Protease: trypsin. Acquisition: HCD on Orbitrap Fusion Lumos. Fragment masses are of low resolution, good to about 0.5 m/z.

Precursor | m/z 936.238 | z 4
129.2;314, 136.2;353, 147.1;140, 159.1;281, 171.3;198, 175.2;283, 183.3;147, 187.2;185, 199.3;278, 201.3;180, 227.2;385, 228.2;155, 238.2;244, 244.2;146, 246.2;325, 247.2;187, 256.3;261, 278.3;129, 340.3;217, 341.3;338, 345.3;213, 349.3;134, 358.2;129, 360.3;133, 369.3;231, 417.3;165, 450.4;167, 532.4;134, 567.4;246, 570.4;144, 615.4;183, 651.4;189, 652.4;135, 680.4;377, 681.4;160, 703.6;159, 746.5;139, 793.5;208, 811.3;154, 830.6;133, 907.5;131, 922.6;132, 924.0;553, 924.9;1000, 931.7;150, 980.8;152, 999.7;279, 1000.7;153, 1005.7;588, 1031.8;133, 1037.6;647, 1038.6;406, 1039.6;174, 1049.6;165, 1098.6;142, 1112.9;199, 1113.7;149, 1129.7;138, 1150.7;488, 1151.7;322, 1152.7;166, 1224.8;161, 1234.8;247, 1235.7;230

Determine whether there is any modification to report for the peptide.
Nope.

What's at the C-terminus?
It is lysine (K).

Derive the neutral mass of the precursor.
Evaluating 4 × (m/z − 1.00728) gives 3740.923 Da.

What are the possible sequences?
- GEATAHLIEDIPTGIYTIPEISSVGKTEQQLTAMK, very strong, 99%

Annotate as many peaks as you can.
129.2 (y(1)-H2O), 136.2 (immonium Y), 147.1 (y(1)), 159.1 (a(2)), 175.2 (y(3)²⁺), 187.2 (b(2)), 278.3 (y(2)), 349.3 (y(3)), 450.4 (y(4)), 680.4 (b(7)), 681.4 (b(7) M+1), 703.6 (b(14)²⁺), 793.5 (b(8)), 922.6 (b(9)), 924.0 (y(17)²⁺), 980.8 (y(18)²⁺), 1037.6 (b(10)), 1038.6 (b(10) M+1), 1049.6 (y(9)), 1112.9 (y(20)²⁺), 1150.7 (b(11)), 1151.7 (b(11) M+1), 1234.8 (y(11)), 1235.7 (y(11) M+1)

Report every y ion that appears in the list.
y1, y2, y3, y4, y9, y11, y17, y18 and y20.

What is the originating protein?
Soluble pyridine nucleotide transhydrogenase (sthA, P27306), residues 336 to 370.

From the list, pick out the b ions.
b2, b7, b8, b9, b10, b11 and b14.